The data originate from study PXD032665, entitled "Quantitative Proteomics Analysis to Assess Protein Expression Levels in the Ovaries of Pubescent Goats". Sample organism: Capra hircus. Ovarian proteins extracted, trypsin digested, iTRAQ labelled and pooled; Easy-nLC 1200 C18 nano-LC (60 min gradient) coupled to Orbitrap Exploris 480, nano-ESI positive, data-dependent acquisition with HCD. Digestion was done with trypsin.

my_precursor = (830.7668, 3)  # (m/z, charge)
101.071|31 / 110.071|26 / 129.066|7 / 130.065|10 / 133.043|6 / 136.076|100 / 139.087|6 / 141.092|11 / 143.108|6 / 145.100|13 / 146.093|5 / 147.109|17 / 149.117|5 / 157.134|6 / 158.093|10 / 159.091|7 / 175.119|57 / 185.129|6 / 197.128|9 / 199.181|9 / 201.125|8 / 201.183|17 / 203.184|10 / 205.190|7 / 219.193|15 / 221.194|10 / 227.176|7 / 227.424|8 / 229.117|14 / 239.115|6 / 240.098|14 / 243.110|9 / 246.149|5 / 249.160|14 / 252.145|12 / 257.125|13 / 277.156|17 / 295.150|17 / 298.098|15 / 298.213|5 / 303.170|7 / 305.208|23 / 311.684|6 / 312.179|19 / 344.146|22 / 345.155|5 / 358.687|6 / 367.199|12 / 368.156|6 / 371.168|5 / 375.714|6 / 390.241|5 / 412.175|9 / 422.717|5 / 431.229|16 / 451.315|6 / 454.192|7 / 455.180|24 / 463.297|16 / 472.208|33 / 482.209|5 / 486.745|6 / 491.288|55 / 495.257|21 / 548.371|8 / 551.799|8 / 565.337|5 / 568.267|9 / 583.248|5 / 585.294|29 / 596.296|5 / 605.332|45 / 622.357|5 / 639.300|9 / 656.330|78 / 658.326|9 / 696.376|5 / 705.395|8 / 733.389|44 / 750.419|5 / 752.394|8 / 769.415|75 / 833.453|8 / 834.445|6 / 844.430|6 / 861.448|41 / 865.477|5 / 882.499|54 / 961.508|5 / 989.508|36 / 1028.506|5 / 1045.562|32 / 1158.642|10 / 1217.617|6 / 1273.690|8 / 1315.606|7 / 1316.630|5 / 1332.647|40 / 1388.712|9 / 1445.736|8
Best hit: (+304.21)-WNQQQLDDLYLIAIC(+57.02)HR (confidence 0.99)
PTMs: an iTRAQ 8-plex tag on the N-terminus and carbamidomethylation on C15
Elemental formula: C104[13C]7H172N31[15N]O31S
Calculated monoisotopic mass: 2489.2792 Da
Share of listed intensity explained: 73%
Bond coverage: 16 of 16
Labelled peaks:
* 101.071 = imm(Q)
* 110.071 = imm(H)
* 133.043 = imm(C(cam))
* 136.076 = imm(Y)
* 157.134 = int(IA-CO)
* 158.093 = y1-NH3
* 159.091 = imm(W)
* 175.119 = y1
* 185.129 = int(IA)
* 199.181 = int(LI-CO)
* 201.125 = int(LD-CO)
* 227.176 = int(LI)
* 229.117 = int(LD)
* 243.110 = int(NQ)
* 249.160 = int(LY-CO)
* 257.125 = int(QQ)
* 277.156 = int(LY)
* 295.150 = y2-NH3
* 298.098 = int(C(+57.02)H)
* 298.213 = int(LIA)
* 312.179 = y2
* 344.146 = int(LDD)
* 371.168 = int(NQQ)
* 390.241 = int(LYL)
* 455.180 = y3-NH3
* 463.297 = a1
* 472.208 = y3
* 491.288 = b1
* 568.267 = y4-NH3
* 585.294 = y4
* 605.332 = b2
* 639.300 = y5-NH3
* 656.330 = y5
* 705.395 = a3
* 733.389 = b3
* 752.394 = y6-NH3
* 769.415 = y6
* 833.453 = a4
* 844.430 = b4-NH3
* 861.448 = b4
* 865.477 = y7-NH3
* 882.499 = y7
* 989.508 = b5
* 1045.562 = y8
* 1158.642 = y9
* 1217.617 = b7
* 1273.690 = y10
* 1315.606 = b8-NH3
* 1332.647 = b8
* 1388.712 = y11
* 1445.736 = b9